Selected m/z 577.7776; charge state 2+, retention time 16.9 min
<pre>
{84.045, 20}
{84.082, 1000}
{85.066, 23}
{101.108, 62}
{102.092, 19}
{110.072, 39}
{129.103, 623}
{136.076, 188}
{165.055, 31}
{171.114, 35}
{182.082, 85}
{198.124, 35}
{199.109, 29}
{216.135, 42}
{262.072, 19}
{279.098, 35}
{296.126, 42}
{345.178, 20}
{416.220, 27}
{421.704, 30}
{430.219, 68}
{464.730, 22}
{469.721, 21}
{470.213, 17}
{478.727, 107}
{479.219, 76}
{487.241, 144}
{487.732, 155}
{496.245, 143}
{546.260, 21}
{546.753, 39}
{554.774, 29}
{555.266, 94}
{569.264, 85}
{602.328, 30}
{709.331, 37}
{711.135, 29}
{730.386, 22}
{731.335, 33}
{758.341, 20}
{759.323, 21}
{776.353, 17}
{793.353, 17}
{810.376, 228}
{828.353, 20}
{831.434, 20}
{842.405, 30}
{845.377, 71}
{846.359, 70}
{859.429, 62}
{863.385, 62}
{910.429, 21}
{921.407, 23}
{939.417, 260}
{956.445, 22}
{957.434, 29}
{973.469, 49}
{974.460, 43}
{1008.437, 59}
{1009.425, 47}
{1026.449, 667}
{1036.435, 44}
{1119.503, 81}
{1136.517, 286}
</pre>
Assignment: KSETRQENY
How sure: 99%
Alternatives: nothing close
Formula: C47H75N15O19
Calculated mass: 1153.5364 Da
Share of listed intensity explained: 61%
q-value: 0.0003
Protein: E3 ubiquitin-protein ligase LRSAM1 (LRSAM1, Q6UWE0)
Taxon: Homo sapiens
Neutral mass: 1153.541 Da
Assignments: E-H2O immonium = 84.045; K-NH3 immonium = 84.082; a1 = 101.108; Y immonium = 136.076; y1 = 182.082; b2-H2O = 198.124; b2-NH3 = 199.109; b2 = 216.135; y2-NH3 = 279.098; y2 = 296.126; b3 = 345.178; b7-NH3^2 = 421.704; b7^2 = 430.219; y7^2 = 470.213; b8-NH3^2 = 478.727; b8^2 = 487.241; p-NH3^2 = 569.264; b5 = 602.328; y5 = 709.331; b6 = 730.386; y6-NH3 = 793.353; y6 = 810.376; a7 = 831.434; b7-NH3 = 842.405; b7 = 859.429; y7-H2O = 921.407; y7 = 939.417; b8-NH3 = 956.445; b8 = 973.469; y8-H2O = 1008.437; y8-NH3 = 1009.425; y8 = 1026.449

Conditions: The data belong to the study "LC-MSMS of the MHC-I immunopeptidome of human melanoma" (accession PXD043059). Organism of origin: Homo sapiens. Measurement was carried out with no protease digestion. The data come from orbitrap.